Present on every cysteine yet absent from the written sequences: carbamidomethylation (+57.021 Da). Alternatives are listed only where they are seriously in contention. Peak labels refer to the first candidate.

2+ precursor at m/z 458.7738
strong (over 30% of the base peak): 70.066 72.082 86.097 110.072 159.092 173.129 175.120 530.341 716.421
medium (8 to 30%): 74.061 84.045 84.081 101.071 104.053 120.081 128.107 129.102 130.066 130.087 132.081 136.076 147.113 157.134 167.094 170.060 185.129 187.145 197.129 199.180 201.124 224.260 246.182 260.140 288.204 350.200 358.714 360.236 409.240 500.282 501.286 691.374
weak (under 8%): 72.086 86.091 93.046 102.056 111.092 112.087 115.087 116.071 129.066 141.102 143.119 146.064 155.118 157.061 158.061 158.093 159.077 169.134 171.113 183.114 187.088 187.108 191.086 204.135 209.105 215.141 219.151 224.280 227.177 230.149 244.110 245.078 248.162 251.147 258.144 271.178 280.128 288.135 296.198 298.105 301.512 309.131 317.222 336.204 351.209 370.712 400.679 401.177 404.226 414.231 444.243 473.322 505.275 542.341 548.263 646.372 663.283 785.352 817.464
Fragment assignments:
72.082 → imm(V)
74.061 → imm(T)
84.081 → imm(K-17)
86.097 → imm(L/I)
112.087 → imm(R-17)
143.119 → internal-GL-28
158.093 → y1-17
159.092 → imm(W)
171.113 → internal-GL
173.129 → a2
175.120 → y1
183.114 → b2-18
201.124 → b2
244.110 → internal-WG
260.140 → internal-TW-28
288.135 → internal-TW
350.200 → y6-17(2+)
358.714 → y6(2+)
360.236 → y3
409.240 → y7(2+)
473.322 → y4
530.341 → y5
716.421 → y6
817.464 → y7
Candidate peptides:
1) VTWGLGKR - near certain
Mods: none
Theoretical neutral mass: 915.5290 Da
Precursor error: +4.4 ppm
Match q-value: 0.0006

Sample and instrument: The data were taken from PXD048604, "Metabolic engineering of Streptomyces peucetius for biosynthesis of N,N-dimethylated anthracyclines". Source organism: Streptomyces peucetius subsp. caesius. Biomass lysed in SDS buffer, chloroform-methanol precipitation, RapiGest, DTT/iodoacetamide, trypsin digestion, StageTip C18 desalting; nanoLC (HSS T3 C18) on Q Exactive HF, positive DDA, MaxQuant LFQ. Cleavage enzyme: trypsin. The mass spectrometer used was Q Exactive HF, with HCD as the fragmentation method.